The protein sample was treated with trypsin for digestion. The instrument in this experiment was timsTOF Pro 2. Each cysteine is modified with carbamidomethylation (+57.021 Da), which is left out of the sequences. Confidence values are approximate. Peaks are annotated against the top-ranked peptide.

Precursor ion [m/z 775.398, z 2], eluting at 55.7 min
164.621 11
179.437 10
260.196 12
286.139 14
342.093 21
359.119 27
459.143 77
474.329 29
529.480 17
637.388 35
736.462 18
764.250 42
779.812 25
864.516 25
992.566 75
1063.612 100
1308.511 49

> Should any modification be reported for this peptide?
Nope.

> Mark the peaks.
1063.612 → y9
992.566 → y8
637.388 → y5
474.329 → y4
359.119 → b3
864.516 → y7
342.093 → b3-NH3
736.462 → y6
260.196 → y2

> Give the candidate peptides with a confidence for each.
NDEQAQQVYTLLK
Probability correct: 0.99